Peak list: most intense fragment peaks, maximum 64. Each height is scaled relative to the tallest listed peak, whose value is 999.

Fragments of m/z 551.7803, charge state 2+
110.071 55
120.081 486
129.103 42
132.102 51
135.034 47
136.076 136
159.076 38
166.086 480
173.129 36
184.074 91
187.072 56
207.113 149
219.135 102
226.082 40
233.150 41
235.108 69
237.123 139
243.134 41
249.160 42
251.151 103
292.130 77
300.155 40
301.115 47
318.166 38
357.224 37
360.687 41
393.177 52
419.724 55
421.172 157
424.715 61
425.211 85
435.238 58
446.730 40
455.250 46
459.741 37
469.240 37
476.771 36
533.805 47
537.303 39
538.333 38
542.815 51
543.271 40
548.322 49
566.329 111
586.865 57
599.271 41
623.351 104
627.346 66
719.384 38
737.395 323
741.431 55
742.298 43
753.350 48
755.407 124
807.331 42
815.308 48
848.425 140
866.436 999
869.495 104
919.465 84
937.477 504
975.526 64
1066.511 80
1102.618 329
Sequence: LHTTLGNEAF
Reliability: 0.99
Modifications: none | Cleavages seen: 6 of 9 | Source protein: Tudor domain-containing protein 7 (TDRD7, Q8NHU6) | Protein positions: 163-172 | Taxon: Homo sapiens
Explained peaks: immonium H 110.071, immonium F 120.081, y1 166.086, y2 237.123, b2 251.151, internal-GNE 301.115, b7-NH3^2 360.687, b8-H2O^2 424.715, b8-NH3^2 425.211, b4-H2O 435.238, b9^2 469.240, a5 538.333, precursor-NH3^2 543.271, b5-H2O 548.322, b5 566.329, b6 623.351, b7-H2O 719.384, b7 737.395, b8-H2O 848.425, b8 866.436, b9-H2O 919.465, b9 937.477

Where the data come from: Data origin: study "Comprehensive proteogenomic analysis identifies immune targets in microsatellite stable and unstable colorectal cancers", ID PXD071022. Sampled organism(s): Homo sapiens. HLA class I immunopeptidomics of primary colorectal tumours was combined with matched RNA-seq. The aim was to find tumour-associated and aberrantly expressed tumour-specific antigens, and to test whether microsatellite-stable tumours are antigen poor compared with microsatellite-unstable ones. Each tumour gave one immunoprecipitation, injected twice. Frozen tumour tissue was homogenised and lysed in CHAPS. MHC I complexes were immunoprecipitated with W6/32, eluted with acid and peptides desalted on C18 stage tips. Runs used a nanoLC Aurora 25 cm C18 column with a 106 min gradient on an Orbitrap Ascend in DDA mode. Sample details: material: primary tumor tissue (colon); clinical group: colorectal adenocarcinoma; extract: HLA class I peptides (W6/32 immunoprecipitation). Proteolytic digestion was not part of the sample preparation. Mass spectrometer: Orbitrap Ascend.